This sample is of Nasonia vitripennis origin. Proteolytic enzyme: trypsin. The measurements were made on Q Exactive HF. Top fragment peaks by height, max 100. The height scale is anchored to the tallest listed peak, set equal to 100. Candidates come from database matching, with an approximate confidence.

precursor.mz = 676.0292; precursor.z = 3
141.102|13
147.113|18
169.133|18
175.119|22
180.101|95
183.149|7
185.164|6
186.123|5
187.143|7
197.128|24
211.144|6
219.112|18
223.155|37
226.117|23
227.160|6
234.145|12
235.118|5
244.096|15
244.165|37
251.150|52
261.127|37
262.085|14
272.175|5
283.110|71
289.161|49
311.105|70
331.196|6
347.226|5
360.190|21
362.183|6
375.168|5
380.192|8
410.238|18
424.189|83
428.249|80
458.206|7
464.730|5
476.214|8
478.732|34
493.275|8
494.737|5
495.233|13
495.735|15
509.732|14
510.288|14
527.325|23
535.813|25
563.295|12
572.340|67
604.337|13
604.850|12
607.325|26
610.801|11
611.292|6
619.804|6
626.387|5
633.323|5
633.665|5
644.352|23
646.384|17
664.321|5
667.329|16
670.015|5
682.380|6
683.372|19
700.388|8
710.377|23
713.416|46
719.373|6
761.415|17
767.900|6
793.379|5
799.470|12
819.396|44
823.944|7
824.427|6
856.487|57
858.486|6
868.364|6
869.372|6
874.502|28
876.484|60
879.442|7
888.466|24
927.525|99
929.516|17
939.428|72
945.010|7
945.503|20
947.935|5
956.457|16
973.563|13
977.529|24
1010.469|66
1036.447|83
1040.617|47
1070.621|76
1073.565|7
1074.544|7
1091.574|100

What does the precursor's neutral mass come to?
(m/z − 1.00728) × 3 = 2025.066 Da.

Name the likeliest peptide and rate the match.
HLEINPDHPVIDTLREK
Probability: 0.99

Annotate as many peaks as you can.
| m/z | ion |
|---|---|
| 1070.621 | y9 |
| 939.428 | b8-NH3 |
| 856.487 | y7-H2O |
| 251.150 | b2 |
| 819.396 | b7 |
| 223.155 | a2 |
| 478.732 | b8++ |
| 874.502 | y7 |
| 607.325 | b5 |
| 535.813 | y9++ |
| 888.466 | y15++ |
| 710.377 | y12++ |
| 527.325 | y4-H2O |
| 147.113 | y1 |
| 646.384 | y5 |
| 761.415 | y6 |
| 956.457 | b8 |
| 973.563 | y8 |
| 604.337 | y10++ |
| 380.192 | b3 |
| 493.275 | b4 |
| 945.010 | y16++ |
| 823.944 | y14++ |
| 362.183 | b3-H2O |
Likely also present: IM(ox)NTYSVVPSPK, 2+, precursor 676.35. Ions: y2 244.165, b2 261.127, y3 331.196, b3 375.168, y4 428.249, b4 476.214, y6 626.387, y7 713.416, y8 876.484, y9 977.529, y10 1091.574